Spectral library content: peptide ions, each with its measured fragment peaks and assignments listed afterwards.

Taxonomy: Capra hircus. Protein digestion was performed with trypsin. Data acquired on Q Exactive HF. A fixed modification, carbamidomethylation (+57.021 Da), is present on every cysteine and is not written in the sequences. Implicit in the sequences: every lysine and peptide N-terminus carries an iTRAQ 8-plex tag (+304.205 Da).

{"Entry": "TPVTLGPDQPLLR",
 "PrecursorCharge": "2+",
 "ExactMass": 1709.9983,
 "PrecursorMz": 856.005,
 "peak_mz": [139.086, 141.092, 143.110, 147.110, 149.117, 158.092, 159.104, 169.134, 175.119, 183.149, 190.152, 197.128, 201.184, 203.184, 205.190, 211.145, 219.194, 221.194, 270.109, 271.176, 280.165, 287.135, 288.203, 294.181, 298.176, 304.227, 305.208, 324.229, 341.145, 362.226, 378.262, 388.245, 398.166, 406.256, 407.264, 481.314, 485.305, 498.340, 591.365, 602.378, 608.394, 609.372, 626.399, 680.364, 685.410, 703.421, 721.386, 724.404, 808.423, 838.480, 846.996, 878.469, 895.500, 1008.585, 1109.631, 1208.698, 1261.729, 1287.737, 1305.753, 1362.772, 1388.791, 1406.801, 1407.783, 1564.904],
 "ab": [4, 13, 4, 20, 4, 4, 5, 9, 27, 4, 3, 5, 10, 19, 6, 6, 5, 8, 4, 5, 5, 3, 3, 3, 7, 4, 7, 4, 6, 31, 6, 59, 5, 34, 3, 11, 5, 20, 4, 4, 17, 20, 89, 3, 3, 4, 3, 4, 3, 11, 5, 7, 28, 14, 22, 8, 5, 4, 100, 22, 4, 30, 6, 5],
 "label": ["", "", "", "", "", "y1-17", "", "internal PV-28", "y1", "internal PL-28", "", "internal PV", "", "", "", "internal PL", "", "", "internal GPD", "y2-17", "internal PVT-18", "", "y2", "", "internal PVT", "", "", "internal PLL", "internal PDQ", "", "a1", "", "internal GPDQ", "b1", "", "y4-17", "b2-18", "y4", "", "b3", "", "y5-17", "y5", "", "", "", "", "y6-17", "", "y7", "p-18(2+)", "y8-17", "y8", "y9", "y10", "y11", "", "y12-18", "y12", "", "", "", "", ""]}
Confidence in the match: 99%

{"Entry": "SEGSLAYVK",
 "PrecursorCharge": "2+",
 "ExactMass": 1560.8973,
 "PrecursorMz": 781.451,
 "peak_mz": [136.076, 139.086, 141.103, 145.100, 147.108, 155.081, 159.104, 162.085, 163.110, 169.133, 171.076, 171.105, 171.175, 171.204, 171.611, 175.118, 201.182, 203.182, 204.902, 205.190, 219.193, 221.193, 227.429, 254.149, 268.129, 374.229, 392.242, 451.315, 495.259, 521.283, 665.335, 724.423, 764.395, 778.410, 849.452, 880.500, 881.499, 952.552, 1008.544, 1009.552, 1012.528, 1257.716],
 "ab": [41, 35, 29, 27, 42, 23, 21, 21, 24, 46, 77, 21, 25, 28, 23, 32, 99, 96, 22, 47, 54, 42, 29, 20, 21, 28, 21, 73, 24, 31, 41, 23, 38, 45, 97, 37, 47, 31, 58, 100, 38, 27],
 "label": ["imm Y", "", "", "", "", "", "", "", "", "", "", "", "", "", "", "", "", "", "", "", "", "", "", "", "", "", "b1", "y1", "", "b2", "b4", "", "", "", "b6", "", "", "", "", "", "", ""]}
Confidence in the match: 99%

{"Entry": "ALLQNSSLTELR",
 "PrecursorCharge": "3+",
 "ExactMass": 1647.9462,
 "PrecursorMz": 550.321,
 "peak_mz": [101.071, 101.804, 102.055, 104.053, 107.201, 110.072, 129.102, 131.119, 136.076, 139.087, 141.093, 143.106, 145.100, 147.108, 149.116, 153.106, 163.111, 171.286, 175.120, 201.105, 201.182, 203.184, 205.191, 213.113, 215.120, 219.192, 221.194, 223.202, 227.428, 231.124, 233.132, 282.174, 284.179, 286.185, 288.205, 305.209, 330.190, 332.107, 332.196, 376.246, 390.296, 418.300, 419.268, 436.272, 451.313, 453.322, 460.240, 461.332, 489.330, 516.786, 518.296, 532.366, 602.418, 602.682, 718.409, 805.444, 919.480, 1030.510],
 "ab": [27, 12, 28, 22, 12, 29, 17, 13, 17, 12, 36, 11, 29, 65, 20, 12, 19, 11, 55, 22, 71, 72, 38, 13, 26, 92, 86, 36, 22, 24, 31, 16, 25, 13, 27, 23, 18, 11, 19, 100, 11, 12, 13, 13, 78, 75, 93, 17, 61, 22, 22, 31, 14, 11, 16, 25, 25, 15],
 "label": ["imm Q", "", "imm E", "", "", "", "", "", "", "", "", "", "", "", "", "", "", "", "y1", "", "", "", "", "", "", "", "", "", "", "", "", "", "", "", "y2", "", "", "", "", "b1", "", "", "", "", "", "", "y8(2+)", "a2", "b2", "", "y4", "", "b3", "", "y6", "y7", "y8", "y9-17"]}
Confidence in the match: 99%

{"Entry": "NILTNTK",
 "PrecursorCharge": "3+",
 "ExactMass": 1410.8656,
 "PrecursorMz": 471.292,
 "peak_mz": [129.066, 129.102, 130.086, 139.086, 141.091, 141.103, 143.107, 145.101, 147.109, 149.117, 152.107, 153.065, 153.107, 159.104, 163.111, 171.076, 188.106, 198.088, 199.071, 201.183, 203.184, 205.190, 210.129, 215.140, 216.098, 219.193, 221.194, 223.201, 244.162, 276.684, 302.189, 305.209, 324.700, 325.194, 366.710, 374.233, 391.257, 399.243, 418.250, 419.252, 451.315, 477.294, 487.315, 503.343, 504.341, 531.336, 532.336, 534.347, 552.361, 562.349, 617.425, 645.423, 648.395, 649.378, 666.407, 728.459, 749.438, 750.431, 767.452],
 "ab": [2, 2, 1, 2, 4, 2, 2, 3, 8, 2, 1, 1, 10, 2, 1, 2, 2, 1, 2, 9, 10, 3, 2, 2, 4, 8, 7, 3, 1, 1, 2, 6, 2, 2, 1, 1, 5, 2, 4, 100, 15, 2, 1, 1, 19, 2, 41, 2, 7, 2, 1, 6, 1, 3, 4, 2, 1, 2, 4],
 "label": ["", "", "", "", "", "", "", "", "", "", "", "", "", "", "", "", "", "internal TN-18", "", "", "", "", "", "internal LT", "internal TN", "", "", "", "", "y2(2+)", "", "cleaved tag", "y3-18(2+)", "y3-17(2+)", "", "", "a1", "", "", "b1", "y1", "", "", "", "a2", "", "b2", "y2-18", "y2", "", "a3", "b3", "y3-18", "y3-17", "y3", "b4-18", "y4-18", "y4-17", "y4"]}
Confidence in the match: 99%